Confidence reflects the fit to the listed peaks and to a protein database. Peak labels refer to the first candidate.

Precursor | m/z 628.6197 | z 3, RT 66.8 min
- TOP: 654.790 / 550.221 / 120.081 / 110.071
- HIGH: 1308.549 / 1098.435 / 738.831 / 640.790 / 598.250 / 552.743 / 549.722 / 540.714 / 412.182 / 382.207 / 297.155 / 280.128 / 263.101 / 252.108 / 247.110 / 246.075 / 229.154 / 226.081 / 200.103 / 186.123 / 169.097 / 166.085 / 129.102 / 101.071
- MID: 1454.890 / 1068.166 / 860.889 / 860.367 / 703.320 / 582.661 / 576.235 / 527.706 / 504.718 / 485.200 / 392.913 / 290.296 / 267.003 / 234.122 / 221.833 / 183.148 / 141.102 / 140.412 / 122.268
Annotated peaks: 166.085 -> y1+ +F, 280.128 -> y2+ +N, 252.108 -> b2+ +HN, 1098.435 -> b9+, 549.722 -> b9++, 598.250 -> b10++ +P, 654.790 -> b11++ +L, 703.320 -> b12++ +P, 738.831 -> b13++ +A, 263.101 -> y2-NH3+, 540.714 -> b9-H2O++, 141.102 -> internal PA-CO, 169.097 -> internal PA, 200.103 -> internal AQ, 297.155 -> internal PAQ, 101.071 -> imm(Q), 110.071 -> imm(H), 120.081 -> imm(F), 550.221 -> b9++ isotope
Peptide matches:
#1 HNFEATHC[Carbamidomethyl]TPLPAQNF - near certain, 99%
Elemental formula: C83H118N24O25S; Calculated mass: 1882.8421 Da; Cleavages seen: 8 of 15

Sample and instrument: This one is from Homo sapiens. Protease used: chymotrypsin. Mass spectrometer: Q Exactive Plus. Fragmentation method: HCD.